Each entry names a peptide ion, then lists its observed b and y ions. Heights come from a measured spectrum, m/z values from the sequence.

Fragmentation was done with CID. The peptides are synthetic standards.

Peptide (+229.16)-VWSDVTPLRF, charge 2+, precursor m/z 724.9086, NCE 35
322.187 [3] y2
329.239 [22] b1
424.237 [1] y7^2
467.753 [3] y8^2
515.318 [26] b2
532.324 [15] y4
560.793 [18] y9^2
602.350 [9] b3
633.372 [25] y5
642.369 [100] b9^2
717.377 [93] b4
732.440 [69] y6
816.445 [16] b5
847.467 [6] y7
917.493 [35] b6
934.499 [17] y8
1120.579 [46] y9
1127.630 [5] b8

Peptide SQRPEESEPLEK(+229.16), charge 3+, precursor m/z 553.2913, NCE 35
358.231 [100] y4^2
372.199 [3] b3
376.276 [24] y1
422.753 [2] y5^2
466.269 [1] y6^2
469.252 [2] b4
472.209 [21] b8^2
505.318 [32] y2
520.736 [13] b9^2
530.790 [8] y7^2
577.278 [27] b10^2
595.311 [1] y8^2
598.294 [1] b5
618.402 [6] y3
641.799 [19] b11^2
643.838 [3] y9^2
715.455 [17] y4
721.888 [4] y10^2
727.337 [3] b6
814.369 [2] b7
943.412 [46] b8

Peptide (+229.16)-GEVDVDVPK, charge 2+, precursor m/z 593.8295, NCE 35
244.166 [42] y2
343.234 [20] y3
416.234 [3] b2
458.261 [5] y4
515.303 [5] b3
557.329 [24] y5
630.330 [40] b4
672.356 [2] y6
729.398 [5] b5
771.425 [2] y7
844.425 [73] b6
943.493 [100] b7

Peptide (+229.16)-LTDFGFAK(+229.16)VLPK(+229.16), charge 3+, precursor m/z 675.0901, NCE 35
343.254 [8] b1
376.276 [9] y1
444.302 [4] b2
473.328 [67] y2
521.873 [10] y5^2
557.392 [11] y6^2
559.329 [58] b3
586.413 [17] y3
630.926 [6] y7^2
659.437 [12] y8^2
685.481 [10] y4
706.397 [4] b4
719.429 [50] b9^2
732.971 [100] y9^2
763.419 [6] b5
775.971 [83] b10^2
790.484 [9] y10^2
824.497 [2] b11^2
841.008 [19] y11^2
910.487 [5] b6
981.524 [5] b7
1042.739 [2] y5
1338.782 [1] b8
1550.935 [3] b10

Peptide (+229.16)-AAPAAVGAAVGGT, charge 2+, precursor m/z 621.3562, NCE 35
301.207 [7] b1
333.177 [27] y4
372.244 [13] b2
404.214 [20] y5
532.273 [53] y7
540.334 [13] b4
631.341 [7] y8
702.378 [7] y9
710.440 [73] b6
767.461 [13] b7
838.498 [47] b8
870.468 [13] y11
909.536 [100] b9
941.505 [7] y12
1008.604 [87] b10
1065.625 [33] b11